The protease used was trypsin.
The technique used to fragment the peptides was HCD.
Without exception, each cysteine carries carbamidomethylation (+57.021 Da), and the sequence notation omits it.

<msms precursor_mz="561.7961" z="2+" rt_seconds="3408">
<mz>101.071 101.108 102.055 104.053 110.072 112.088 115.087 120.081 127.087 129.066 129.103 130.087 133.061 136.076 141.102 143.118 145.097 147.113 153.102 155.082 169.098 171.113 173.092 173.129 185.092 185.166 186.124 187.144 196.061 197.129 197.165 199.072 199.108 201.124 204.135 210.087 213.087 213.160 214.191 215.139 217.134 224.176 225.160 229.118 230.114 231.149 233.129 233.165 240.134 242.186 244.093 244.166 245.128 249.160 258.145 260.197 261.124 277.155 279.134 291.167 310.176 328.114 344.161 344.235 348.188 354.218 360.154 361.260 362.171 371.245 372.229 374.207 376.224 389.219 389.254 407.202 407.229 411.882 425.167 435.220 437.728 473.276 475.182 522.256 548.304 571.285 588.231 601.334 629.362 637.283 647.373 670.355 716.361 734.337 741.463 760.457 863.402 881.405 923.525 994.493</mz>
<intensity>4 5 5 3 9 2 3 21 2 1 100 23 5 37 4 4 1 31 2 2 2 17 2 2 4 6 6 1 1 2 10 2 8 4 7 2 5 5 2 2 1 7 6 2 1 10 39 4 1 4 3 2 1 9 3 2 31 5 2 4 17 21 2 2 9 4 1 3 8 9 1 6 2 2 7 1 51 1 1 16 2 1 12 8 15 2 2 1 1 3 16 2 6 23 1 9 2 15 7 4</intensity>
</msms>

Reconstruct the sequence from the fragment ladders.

Given a precursor m/z of 561.7961 and a charge of 2+, the neutral mass equals 1121.578 Da.

y ions: C-terminus first, starting mass water plus a proton (19.018):
y1 147.113: +128.095 = K
y2 310.176: +163.063 = Y
y3 407.229: +97.053 = P
y4 522.256: +115.027 = D
y5 637.283: +115.027 = D
y6 734.337: +97.054 = P
y7 881.405: +147.068 = F
y8 994.493: +113.088 = L/I
From the final y ion to the full peptide (MH+): 128.09 = K

b fragments, read from the N-terminus, starting with one proton (1.007):
b2 242.186: +241.179 = a gap that fits K + L/I (order open)
b3 389.254: +147.068 = F
b5 601.334: +212.080 = a gap that fits D + P (order open)
b6 716.361: +115.027 = D
Whole peptide (MH+, less water) minus the last b ion: 388.21 = a gap of unknown composition

The match is KLFPDDPYK (calculated mass 1121.576 Da). The masses do not tell L from I, so that choice is not read from the ladders.

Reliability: firm, 99%
Fragment matches:
| m/z | ion |
|---|---|
| 147.113 | y1 |
| 310.176 | y2 |
| 407.229 | y3 |
| 522.256 | y4 |
| 637.283 | y5 |
| 734.337 | y6 |
| 881.405 | y7 |
| 994.493 | y8 |
| 242.186 | b2 |
| 389.254 | b3 |
| 601.334 | b5 |
| 716.361 | b6 |
| 129.103 | y1-18 |
| 130.087 | y1-17 |
| 389.219 | y3-18 |
| 863.402 | y7-18 |
| 224.176 | b2-18 |
| 225.160 | b2-17 |
| 371.245 | b3-18 |
| 372.229 | b3-17 |
| 101.108 | a1 |
| 214.191 | a2 |
| 361.260 | a3 |
| 328.114 | int. PDD |
| 360.154 | int. FPD |
| 425.167 | int. PDDP |
| 475.182 | int. FPDD |
| 588.231 | int. PDDPY |
| 120.081 | imm F |
| 136.076 | imm Y |
Apparently also in the isolation window: TPYIVLSGSGK (2+, m/z 561.31): b2 199.108, y2 204.135, y3 291.167, y4 348.188, b3 362.171, y5 435.220, y6 548.304, y7 647.373, y8 760.457, y9 923.525